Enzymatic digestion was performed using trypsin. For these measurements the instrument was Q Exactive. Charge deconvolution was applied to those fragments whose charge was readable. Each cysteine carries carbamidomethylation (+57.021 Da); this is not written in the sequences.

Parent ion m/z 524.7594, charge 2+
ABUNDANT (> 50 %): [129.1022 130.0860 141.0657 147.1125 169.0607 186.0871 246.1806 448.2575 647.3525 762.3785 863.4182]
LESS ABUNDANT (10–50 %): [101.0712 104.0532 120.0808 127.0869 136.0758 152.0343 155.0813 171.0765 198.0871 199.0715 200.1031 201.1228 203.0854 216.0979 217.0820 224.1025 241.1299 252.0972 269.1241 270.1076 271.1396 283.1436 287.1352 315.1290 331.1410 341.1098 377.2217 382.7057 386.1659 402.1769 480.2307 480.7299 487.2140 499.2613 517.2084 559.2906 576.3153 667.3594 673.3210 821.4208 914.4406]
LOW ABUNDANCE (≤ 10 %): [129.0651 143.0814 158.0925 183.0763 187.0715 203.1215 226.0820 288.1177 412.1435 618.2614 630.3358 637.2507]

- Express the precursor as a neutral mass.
  With 1.00728 as the proton mass, (m/z − 1.00728) × 2 = 1047.504 Da.

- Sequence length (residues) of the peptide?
  It has 10 residues.

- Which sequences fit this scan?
  ANTDAQAMVK
How sure: confident, 99%

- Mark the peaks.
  {"147.1125": "y(1)", "246.1806": "y(2)", "377.2217": "y(3)", "448.2575": "y(4)", "576.3153": "y(5)", "647.3525": "y(6)", "762.3785": "y(7)", "186.0871": "b(2)", "287.1352": "b(3)", "129.1022": "y(1)-H2O", "130.0860": "y(1)-NH3", "559.2906": "y(5)-NH3", "480.2307": "y(9)-H2O++", "480.7299": "y(9)-NH3++", "169.0607": "b(2)-NH3", "269.1241": "b(3)-H2O", "270.1076": "b(3)-NH3", "158.0925": "a(2)", "187.0715": "DA internal", "198.0871": "NT-H2O internal", "199.0715": "TD-H2O internal", "200.1031": "AQ internal", "203.0854": "AM internal", "216.0979": "NT internal", "217.0820": "TD internal", "271.1396": "AQA internal", "288.1177": "TDA internal", "315.1290": "DAQ internal", "331.1410": "QAM internal", "386.1659": "DAQA internal", "402.1769": "AQAM internal", "101.0712": "imm. Q", "104.0532": "imm. M"}

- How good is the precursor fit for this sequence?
  Using the theoretical m/z of 524.7582, one obtains an error of +2.2 ppm.

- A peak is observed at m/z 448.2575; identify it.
  Ion y(4) is the peak at m/z 448.2575: the last 4 residues (AMVK), charge 1+.

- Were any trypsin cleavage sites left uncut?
  The peptide contains none.